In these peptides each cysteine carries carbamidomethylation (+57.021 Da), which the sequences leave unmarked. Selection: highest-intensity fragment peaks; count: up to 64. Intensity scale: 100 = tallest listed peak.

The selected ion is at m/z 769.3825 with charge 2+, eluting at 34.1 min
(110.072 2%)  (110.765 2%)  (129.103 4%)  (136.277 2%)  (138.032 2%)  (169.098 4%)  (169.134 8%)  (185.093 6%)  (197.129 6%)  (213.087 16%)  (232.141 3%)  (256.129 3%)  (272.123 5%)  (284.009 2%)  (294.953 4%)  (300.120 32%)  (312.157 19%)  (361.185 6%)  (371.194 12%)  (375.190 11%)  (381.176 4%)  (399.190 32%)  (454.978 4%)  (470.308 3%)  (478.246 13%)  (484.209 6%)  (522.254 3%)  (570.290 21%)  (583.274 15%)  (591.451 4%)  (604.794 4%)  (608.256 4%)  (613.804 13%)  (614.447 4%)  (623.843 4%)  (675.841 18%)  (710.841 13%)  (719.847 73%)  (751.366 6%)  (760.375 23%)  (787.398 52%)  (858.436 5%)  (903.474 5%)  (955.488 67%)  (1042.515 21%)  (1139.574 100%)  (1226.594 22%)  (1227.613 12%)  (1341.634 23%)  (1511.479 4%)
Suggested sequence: VPDSPSPAPSLEEGR
Reliability: very strong
Alternative assignments: nothing close
Explained intensity: 84% | Bond coverage: 10 of 14 | Species: Homo sapiens | Observed mass: 1536.750 Da | Order not shown by the fragments: P9-E12, G14-R15
Interpreted peaks:
m/z 169.098: int(PA)
m/z 169.134: a2
m/z 185.093: int(SP)
m/z 197.129: b2
m/z 213.087: int(PD)
m/z 232.141: y2
m/z 256.129: int(SPA)
m/z 272.123: int(SPS)
m/z 300.120: int(PDS)
m/z 312.157: b3
m/z 361.185: y3
m/z 371.194: a4
m/z 381.176: b4-H2O
m/z 399.190: b4
m/z 478.246: y9++
m/z 484.209: int(PDSPS)
m/z 570.290: y11++
m/z 583.274: b6
m/z 613.804: y12++
m/z 710.841: y14-H2O++
m/z 719.847: y14++
m/z 751.366: b8
m/z 760.375: prec-H2O++
m/z 787.398: y7
m/z 858.436: y8
m/z 955.488: y9
m/z 1042.515: y10
m/z 1139.574: y11
m/z 1341.634: y13

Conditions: The sample was sourced from Homo sapiens. Peptides were generated by digestion with trypsin. Note that fragmentation was by HCD.